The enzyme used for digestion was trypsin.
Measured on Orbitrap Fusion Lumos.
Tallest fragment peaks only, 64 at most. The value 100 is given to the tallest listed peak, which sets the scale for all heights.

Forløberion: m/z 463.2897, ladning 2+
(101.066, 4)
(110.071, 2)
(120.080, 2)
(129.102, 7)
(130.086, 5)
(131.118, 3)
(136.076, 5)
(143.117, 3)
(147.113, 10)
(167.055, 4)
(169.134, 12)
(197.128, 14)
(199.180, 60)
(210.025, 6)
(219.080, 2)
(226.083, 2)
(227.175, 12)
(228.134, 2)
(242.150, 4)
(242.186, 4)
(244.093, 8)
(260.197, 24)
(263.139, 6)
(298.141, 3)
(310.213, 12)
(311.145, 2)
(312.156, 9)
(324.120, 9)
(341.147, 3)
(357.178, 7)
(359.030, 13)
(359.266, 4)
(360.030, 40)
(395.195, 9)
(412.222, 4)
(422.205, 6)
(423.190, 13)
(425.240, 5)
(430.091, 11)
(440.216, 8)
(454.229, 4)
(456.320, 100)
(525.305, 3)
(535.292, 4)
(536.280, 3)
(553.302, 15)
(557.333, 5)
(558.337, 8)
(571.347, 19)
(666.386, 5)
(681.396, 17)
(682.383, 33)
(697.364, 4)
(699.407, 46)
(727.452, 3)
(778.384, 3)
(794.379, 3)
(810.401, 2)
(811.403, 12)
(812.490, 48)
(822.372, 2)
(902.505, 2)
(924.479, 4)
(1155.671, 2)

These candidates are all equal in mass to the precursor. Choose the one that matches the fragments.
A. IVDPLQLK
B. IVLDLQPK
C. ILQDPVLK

C, sequence ILQDPVLK. Matched b and y ions by option: 5 for A, 2 for B and 9 for C.

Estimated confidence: 0.99
Assigned peaks: 129.10 = y1-H2O, 130.09 = y1-NH3, 147.11 = y1, 169.13 = int. PV-CO, 197.13 = int. PV, 199.18 = a2, 227.18 = b2, 242.15 = int. LQ, 242.19 = y2-H2O, 244.09 = int. QD, 260.20 = y2, 310.21 = int. PVL, 312.16 = int. DPV, 341.15 = int. QDP, 357.18 = int. LQD, 359.27 = y3, 425.24 = int. DPVL, 440.22 = int. QDPV, 454.23 = int. LQDP, 456.32 = y4, 571.35 = y5, 666.39 = b6, 681.40 = y6-H2O, 682.38 = y6-NH3, 699.41 = y6, 812.49 = y7